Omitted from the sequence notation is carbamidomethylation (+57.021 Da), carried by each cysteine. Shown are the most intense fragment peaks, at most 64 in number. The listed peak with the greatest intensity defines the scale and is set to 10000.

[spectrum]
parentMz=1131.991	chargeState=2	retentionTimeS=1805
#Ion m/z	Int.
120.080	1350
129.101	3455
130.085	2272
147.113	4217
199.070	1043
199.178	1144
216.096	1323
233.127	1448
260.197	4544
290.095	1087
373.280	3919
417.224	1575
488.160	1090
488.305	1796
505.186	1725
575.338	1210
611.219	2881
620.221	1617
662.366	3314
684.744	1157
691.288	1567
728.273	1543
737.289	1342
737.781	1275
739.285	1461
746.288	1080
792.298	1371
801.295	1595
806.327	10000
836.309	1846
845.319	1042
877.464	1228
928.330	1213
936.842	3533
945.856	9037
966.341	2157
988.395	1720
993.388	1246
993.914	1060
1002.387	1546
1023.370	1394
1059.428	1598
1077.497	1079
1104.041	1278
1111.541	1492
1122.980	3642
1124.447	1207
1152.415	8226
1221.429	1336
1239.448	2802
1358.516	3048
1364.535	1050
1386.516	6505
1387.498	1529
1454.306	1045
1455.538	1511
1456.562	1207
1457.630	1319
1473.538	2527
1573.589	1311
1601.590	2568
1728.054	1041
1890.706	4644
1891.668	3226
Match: PYRCNDCGESFSQSSDLIK
Estimated probability: 0.99
PTMs: only the fixed ones
Chemical formula: C93H143N27O35S2
Calculated mass: 2261.9681 Da
Intensity explained: 78%
Measured neutral mass: 2261.967 Da
Order not shown by the fragments: P1-R3, C4-N5
Peak assignments: {"immonium F": 120.080, "y1-H2O": 129.101, "y1-NH3": 130.085, "y1": 147.113, "int(SQ)": 216.096, "a2": 233.127, "y2": 260.197, "int(SSD)": 290.095, "y3": 373.280, "b3": 417.224, "y4": 488.305, "y5": 575.338, "b10-H2O 2+": 611.219, "b10 2+": 620.221, "y6": 662.366, "b5": 691.288, "b12-H2O 2+": 728.273, "b12 2+": 737.289, "b13-H2O 2+": 792.298, "b13 2+": 801.295, "b6": 806.327, "b14-NH3 2+": 836.309, "y8": 877.464, "b16-H2O 2+": 936.842, "b16 2+": 945.856, "b7": 966.341, "b17-H2O 2+": 993.388, "b17 2+": 1002.387, "b8": 1023.370, "prec-H2O 2+": 1122.980, "b9": 1152.415, "b10-H2O": 1221.429, "b10": 1239.448, "a11": 1358.516, "b11": 1386.516, "b12-H2O": 1455.538, "y13": 1457.630, "b12": 1473.538, "b13": 1601.590, "b16": 1890.706}

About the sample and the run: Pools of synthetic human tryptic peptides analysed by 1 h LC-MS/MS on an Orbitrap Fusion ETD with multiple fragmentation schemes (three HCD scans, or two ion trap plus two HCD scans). Experimental condition: run type: standard. For these spectra the fragmentation method was HCD. Origin: chemical peptide synthesis.